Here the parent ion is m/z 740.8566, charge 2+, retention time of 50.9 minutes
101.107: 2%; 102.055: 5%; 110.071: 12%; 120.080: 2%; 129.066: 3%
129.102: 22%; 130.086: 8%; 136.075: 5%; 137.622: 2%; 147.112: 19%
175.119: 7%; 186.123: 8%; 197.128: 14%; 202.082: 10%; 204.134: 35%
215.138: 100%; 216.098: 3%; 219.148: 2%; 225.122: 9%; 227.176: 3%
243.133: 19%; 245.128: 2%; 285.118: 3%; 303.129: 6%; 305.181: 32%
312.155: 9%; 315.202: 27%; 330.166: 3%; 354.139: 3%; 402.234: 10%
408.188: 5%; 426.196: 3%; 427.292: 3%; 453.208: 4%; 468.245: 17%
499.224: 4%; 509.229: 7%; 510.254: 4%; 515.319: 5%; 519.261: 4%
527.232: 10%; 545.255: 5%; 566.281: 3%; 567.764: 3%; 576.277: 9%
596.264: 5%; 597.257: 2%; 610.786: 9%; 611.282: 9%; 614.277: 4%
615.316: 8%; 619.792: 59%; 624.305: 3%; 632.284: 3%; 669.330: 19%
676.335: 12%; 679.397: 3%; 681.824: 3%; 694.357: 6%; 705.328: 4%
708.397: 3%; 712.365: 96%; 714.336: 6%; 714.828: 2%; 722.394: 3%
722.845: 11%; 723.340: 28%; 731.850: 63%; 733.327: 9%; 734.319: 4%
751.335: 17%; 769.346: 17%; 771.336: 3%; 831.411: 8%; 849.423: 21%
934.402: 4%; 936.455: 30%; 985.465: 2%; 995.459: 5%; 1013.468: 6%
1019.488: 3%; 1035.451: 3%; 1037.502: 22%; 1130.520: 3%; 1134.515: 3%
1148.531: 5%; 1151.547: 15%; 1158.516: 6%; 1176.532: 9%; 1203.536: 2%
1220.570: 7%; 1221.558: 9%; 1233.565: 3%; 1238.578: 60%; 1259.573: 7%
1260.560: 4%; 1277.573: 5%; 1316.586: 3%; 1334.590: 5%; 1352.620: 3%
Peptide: EISNTSHPFYTGK
Est. probability: 0.99
Modifications: none
Chemical formula: C66H97N17O22
Intensity explained: 79%
Bond coverage: 12 of 12
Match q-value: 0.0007
Observed mass: 1479.699 Da
Order not shown by the fragments: none
Peaks accounted for: y1 at 147.11, y2 at 204.13, y3 at 305.18, y4 at 468.25, y5 at 615.32, y6 at 712.37, y7 at 849.42, y8 at 936.46, y9 at 1037.50, y10 at 1151.55, y10++ at 576.28, y11 at 1238.58, y11++ at 619.79, y12++ at 676.34, b2 at 243.13, b3 at 330.17, b5 at 545.26, b6 at 632.28, b7 at 769.35, b9 at 1013.47, b10 at 1176.53, b11 at 1277.57, b12 at 1334.59, y1-H2O at 129.10, y1-NH3 at 130.09, y2-H2O at 186.12, y6-H2O at 694.36, y7-H2O at 831.41, y9-H2O at 1019.49, y9-H2O++ at 510.25, y10-NH3 at 1134.52, y10-NH3++ at 567.76, y11-H2O at 1220.57, y11-NH3 at 1221.56, y11-H2O++ at 610.79, y11-NH3++ at 611.28, b2-H2O at 225.12, b3-H2O at 312.16, b4-H2O at 426.20, b6-H2O at 614.28, b7-H2O at 751.34, b9-H2O at 995.46, b10-H2O at 1158.52, b11-H2O at 1259.57, b11-NH3 at 1260.56, b12-H2O at 1316.59, a1 at 102.06, a2 at 215.14, a9 at 985.47, a10 at 1148.53, precursor-H2O++ at 731.85, internal-SN at 202.08, internal-NT at 216.10, internal-PF at 245.13, internal-SNT-H2O at 285.12, internal-SNT at 303.13, internal-PFY at 408.19, immonium K at 101.11, immonium H at 110.07, immonium F at 120.08, immonium Y at 136.08

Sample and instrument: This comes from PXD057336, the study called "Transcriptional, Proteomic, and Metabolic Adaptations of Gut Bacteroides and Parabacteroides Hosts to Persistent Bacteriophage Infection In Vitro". Peptides were generated by digestion with trypsin. The fragmentation method was HCD, and the measurements were made on Orbitrap Exploris 480.